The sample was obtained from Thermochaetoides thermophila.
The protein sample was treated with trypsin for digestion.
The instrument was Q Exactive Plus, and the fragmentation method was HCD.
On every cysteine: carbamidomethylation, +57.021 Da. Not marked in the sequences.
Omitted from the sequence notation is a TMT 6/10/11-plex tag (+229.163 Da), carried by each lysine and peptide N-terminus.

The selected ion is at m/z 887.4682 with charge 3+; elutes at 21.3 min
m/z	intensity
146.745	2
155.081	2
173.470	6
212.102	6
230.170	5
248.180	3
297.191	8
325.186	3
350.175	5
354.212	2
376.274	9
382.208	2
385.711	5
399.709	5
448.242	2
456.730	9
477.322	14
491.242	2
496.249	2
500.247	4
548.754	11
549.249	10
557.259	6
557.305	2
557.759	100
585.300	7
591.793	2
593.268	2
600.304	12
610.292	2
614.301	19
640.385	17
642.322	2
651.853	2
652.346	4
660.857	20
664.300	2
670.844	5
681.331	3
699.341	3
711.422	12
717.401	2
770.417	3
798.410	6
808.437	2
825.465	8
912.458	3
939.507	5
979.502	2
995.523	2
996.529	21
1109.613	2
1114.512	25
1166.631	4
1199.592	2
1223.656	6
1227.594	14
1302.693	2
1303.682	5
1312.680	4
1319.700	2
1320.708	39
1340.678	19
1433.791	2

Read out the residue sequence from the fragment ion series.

The neutral mass of the precursor (m/z 887.4682, 3+) is 2659.383 Da.

Here is the y series, read from the C-terminus and starting from water plus a proton (19.018):
y1 376.274: +357.256 = K(+229.16)
y2 477.322: +101.048 = T
y3 640.385: +163.063 = Y
y4 711.422: +71.037 = A
y5 825.465: +114.043 = N
y6 939.507: +114.042 = N
y7 996.529: +57.022 = G
y8 1109.613: +113.084 = L/I
y9 1166.631: +57.018 = G
y10 1223.656: +57.025 = G
y11 1320.708: +97.052 = P
y12 1433.791: +113.083 = L/I
Delta (MH+ - last y): 1226.60 = a stretch of undetermined residues

The b series goes from the N-terminus, and its starting value is a proton (1.007):
b2 448.242: +447.235 = a gap that fits A + M(+15.99), or M + S, after taking off the terminal +229.16 (order open)
b3 585.300: +137.058 = H
b4 642.322: +57.022 = G
b5 699.341: +57.019 = G
b6 798.410: +99.069 = V
b7 912.458: +114.048 = N
b9 1114.512: +202.054 = a gap that fits D + S (order open)
b10 1227.594: +113.082 = L/I
b11 1340.678: +113.084 = L/I

What the steps support is (447.235 Da)HGGVN(202.054 Da)LLPGGLGNNAYTK; they leave the rest open. Read L as L or I.

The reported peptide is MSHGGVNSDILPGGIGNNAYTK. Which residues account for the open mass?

[+229.1629]-MS weighs 447.235, for the gap of 447.235.
SD weighs 202.059, for the gap of 202.054.
The whole peptide comes to 2659.379 Da, against 2659.383 measured.

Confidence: 99%
Peak annotations:
m/z 155.081: PG internal
m/z 212.102: PGG internal
m/z 230.170: cleaved tag
m/z 325.186: LPGG internal
m/z 350.175: b5 2+
m/z 376.274: y1
m/z 382.208: PGGIG internal
m/z 399.709: b6 2+
m/z 448.242: b2
m/z 456.730: b7 2+
m/z 477.322: y2
m/z 491.242: b8-H2O 2+
m/z 496.249: PGGIGN internal
m/z 500.247: b8 2+
m/z 548.754: b9-H2O 2+
m/z 549.249: b9-NH3 2+
m/z 557.305: a3
m/z 557.759: b9 2+
m/z 585.300: b3
m/z 614.301: b10 2+
m/z 640.385: y3
m/z 642.322: b4
m/z 651.853: y11-H2O 2+
m/z 652.346: y11-NH3 2+
m/z 660.857: y11 2+
m/z 670.844: b11 2+
m/z 681.331: b5-H2O
m/z 699.341: b5
m/z 711.422: y4
m/z 717.401: y12 2+
m/z 770.417: a6
m/z 798.410: b6
m/z 808.437: y5-NH3
m/z 825.465: y5
m/z 912.458: b7
m/z 939.507: y6
m/z 979.502: y7-NH3
m/z 996.529: y7
m/z 1109.613: y8
m/z 1114.512: b9
m/z 1166.631: y9
m/z 1223.656: y10
m/z 1227.594: b10
m/z 1302.693: y11-H2O
m/z 1303.682: y11-NH3
m/z 1312.680: a11
m/z 1320.708: y11
m/z 1340.678: b11
m/z 1433.791: y12